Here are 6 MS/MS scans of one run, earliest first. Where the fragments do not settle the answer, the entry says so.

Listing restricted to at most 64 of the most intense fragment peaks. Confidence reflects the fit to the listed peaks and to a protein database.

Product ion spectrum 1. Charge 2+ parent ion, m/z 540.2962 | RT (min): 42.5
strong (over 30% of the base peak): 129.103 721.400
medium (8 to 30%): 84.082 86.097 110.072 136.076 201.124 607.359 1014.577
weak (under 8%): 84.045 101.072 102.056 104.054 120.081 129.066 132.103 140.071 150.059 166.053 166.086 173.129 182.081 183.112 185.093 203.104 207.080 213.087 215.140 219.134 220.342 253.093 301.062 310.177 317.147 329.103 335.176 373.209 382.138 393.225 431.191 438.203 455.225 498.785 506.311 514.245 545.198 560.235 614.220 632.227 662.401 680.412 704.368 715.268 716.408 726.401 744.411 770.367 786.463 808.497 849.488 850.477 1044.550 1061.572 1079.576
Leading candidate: ETKNTLRAF (high)
Molecular formula: C47H78N14O15 | Residues whose order the peaks leave open: E1-T2, R7-A8
Peak identities: 84.045 E-H2O immonium, 84.082 K-NH3 immonium, 86.097 L/I immonium, 102.056 a1, 120.081 F immonium, 166.086 y1, 203.104 a2, 213.087 b2-H2O, 393.225 y3, 455.225 b4-H2O, 506.311 y4, 607.359 y5, 704.368 y6-NH3, 721.400 y6, 849.488 y7

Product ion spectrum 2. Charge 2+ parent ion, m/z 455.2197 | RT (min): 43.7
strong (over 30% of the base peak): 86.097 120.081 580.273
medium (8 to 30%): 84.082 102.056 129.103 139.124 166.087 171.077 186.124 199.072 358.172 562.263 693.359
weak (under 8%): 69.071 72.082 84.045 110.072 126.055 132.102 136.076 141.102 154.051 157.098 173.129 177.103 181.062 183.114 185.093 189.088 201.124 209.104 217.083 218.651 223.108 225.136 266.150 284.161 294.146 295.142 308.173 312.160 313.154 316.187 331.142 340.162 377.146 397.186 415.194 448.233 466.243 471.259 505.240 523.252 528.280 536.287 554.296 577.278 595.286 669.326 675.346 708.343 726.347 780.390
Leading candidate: not identified

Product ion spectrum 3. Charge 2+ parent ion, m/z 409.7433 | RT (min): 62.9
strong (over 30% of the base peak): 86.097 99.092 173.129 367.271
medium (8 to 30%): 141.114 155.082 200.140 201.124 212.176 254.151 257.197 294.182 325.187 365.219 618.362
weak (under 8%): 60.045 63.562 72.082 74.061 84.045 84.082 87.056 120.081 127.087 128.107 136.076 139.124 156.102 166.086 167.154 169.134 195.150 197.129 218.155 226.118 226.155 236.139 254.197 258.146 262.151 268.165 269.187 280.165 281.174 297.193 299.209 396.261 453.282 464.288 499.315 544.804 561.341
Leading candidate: SLGPVAKF (fairly high)
Molecular formula: C39H63N9O10 | Residues whose order the peaks leave open: S1-L2
Peak identities: 60.045 a1, 72.082 V immonium, 84.082 K-NH3 immonium, 86.097 L/I immonium, 120.081 F immonium, 127.087 int GP-CO, 155.082 int GP, 166.086 y1, 169.134 int PV-CO, 173.129 a2, 197.129 int PV, 200.140 int AK, 201.124 b2, 254.151 int GPV, 258.146 b3, 268.165 int LGP, 281.174 y5++, 294.182 y2, 299.209 int VAK, 325.187 int GPVA, 365.219 y3, 396.261 int PVAK, 464.288 y4, 561.341 y5, 618.362 y6

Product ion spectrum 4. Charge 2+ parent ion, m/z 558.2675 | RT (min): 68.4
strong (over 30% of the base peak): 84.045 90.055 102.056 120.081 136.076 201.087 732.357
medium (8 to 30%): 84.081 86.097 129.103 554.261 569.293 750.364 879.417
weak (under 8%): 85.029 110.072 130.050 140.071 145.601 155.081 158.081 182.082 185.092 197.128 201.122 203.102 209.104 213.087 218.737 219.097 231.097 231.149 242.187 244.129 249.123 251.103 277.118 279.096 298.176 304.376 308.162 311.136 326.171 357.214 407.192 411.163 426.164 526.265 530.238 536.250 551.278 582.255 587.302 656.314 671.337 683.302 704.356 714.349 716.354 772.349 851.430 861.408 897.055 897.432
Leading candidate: ETIKDYFEA (fairly high)
Molecular formula: C51H74N10O18 | Residues whose order the peaks leave open: E1-T2, K4-D5
Peak identities: 84.045 E-H2O immonium, 84.081 K-NH3 immonium, 86.097 L/I immonium, 90.055 y1, 102.056 a1, 120.081 F immonium, 136.076 Y immonium, 201.087 y2-H2O, 203.102 a2, 213.087 b2-H2O, 219.097 y2, 231.097 b2, 242.187 int IK, 244.129 int KD, 249.123 int FE-CO, 251.103 int DY-CO, 277.118 int FE, 279.096 int DY, 311.136 int YF, 326.171 b3-H2O, 357.214 int IKD, 407.192 int KDY, 426.164 int DYF, 554.261 int KDYF, 569.293 b5-H2O, 587.302 b5, 732.357 b6-H2O, 750.364 b6, 772.349 y6, 879.417 b7-H2O, 897.432 b7

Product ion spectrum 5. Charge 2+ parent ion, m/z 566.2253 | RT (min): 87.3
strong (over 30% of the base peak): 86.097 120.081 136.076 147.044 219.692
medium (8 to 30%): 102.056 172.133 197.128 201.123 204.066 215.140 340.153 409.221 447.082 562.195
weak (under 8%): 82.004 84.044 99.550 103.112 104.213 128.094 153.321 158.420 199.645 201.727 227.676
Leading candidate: unknown

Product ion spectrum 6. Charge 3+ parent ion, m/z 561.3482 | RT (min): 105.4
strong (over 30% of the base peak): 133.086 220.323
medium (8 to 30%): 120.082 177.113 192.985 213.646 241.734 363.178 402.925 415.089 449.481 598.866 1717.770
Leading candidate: unassigned

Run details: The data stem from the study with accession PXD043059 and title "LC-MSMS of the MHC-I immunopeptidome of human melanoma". The biological material was derived from Homo sapiens. Experimental condition: extract: MHC class I immunoprecipitated peptides. These are peptides measured without any protease digest. Recorded on orbitrap.